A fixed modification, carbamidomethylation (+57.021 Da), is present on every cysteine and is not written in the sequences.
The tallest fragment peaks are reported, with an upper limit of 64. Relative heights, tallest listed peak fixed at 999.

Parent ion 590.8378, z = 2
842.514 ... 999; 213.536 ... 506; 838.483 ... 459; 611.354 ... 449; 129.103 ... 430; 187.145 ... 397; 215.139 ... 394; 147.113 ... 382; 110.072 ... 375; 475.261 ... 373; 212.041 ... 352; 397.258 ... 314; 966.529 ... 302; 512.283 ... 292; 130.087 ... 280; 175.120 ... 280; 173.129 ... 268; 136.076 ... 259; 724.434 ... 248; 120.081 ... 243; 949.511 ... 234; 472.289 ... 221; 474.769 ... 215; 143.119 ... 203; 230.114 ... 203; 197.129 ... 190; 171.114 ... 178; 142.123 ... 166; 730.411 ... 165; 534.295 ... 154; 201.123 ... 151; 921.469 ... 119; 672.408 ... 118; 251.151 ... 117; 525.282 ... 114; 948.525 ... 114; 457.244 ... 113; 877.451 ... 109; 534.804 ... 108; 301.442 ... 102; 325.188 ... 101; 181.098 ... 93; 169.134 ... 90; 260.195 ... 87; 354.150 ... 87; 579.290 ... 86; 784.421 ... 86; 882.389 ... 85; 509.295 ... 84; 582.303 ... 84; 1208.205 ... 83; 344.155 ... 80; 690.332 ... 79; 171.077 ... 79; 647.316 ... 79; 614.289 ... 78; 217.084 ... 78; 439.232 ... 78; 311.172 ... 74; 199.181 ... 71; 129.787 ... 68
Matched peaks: 838.483 y7; 611.354 y5; 129.103 y1-H2O; 187.145 a2; 215.139 b2; 147.113 y1; 110.072 imm(H); 475.261 y8-NH3²⁺; 397.258 y3; 966.529 y8; 512.283 y4; 130.087 y1-NH3; 724.434 y6; 949.511 y8-NH3; 474.769 y8-H2O²⁺; 230.114 int TQ; 197.129 b2-H2O; 534.295 y9²⁺; 921.469 b8; 251.151 int HI; 525.282 y9-H2O²⁺; 948.525 y8-H2O; 457.244 b4; 325.188 b3-H2O; 260.195 y2; 784.421 b7; 344.155 int TQN; 439.232 b4-H2O
Candidates, best first: {"LTQNLVDHIK": "very high, 99%"}
Mods: none | Elemental formula: C52H89N15O16 | Theoretical neutral mass: 1179.6612 Da | Error: -0.1 ppm | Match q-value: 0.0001 | Protein's organism: Danio rerio | Precursor neutral mass: 1179.661 Da | Order not fixed by the main ion series: none

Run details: The sample was prepared from Danio rerio. The sample: material: gastrointestinal tract. Cleavage enzyme: trypsin. Instrument and fragmentation method: Q Exactive HF, HCD.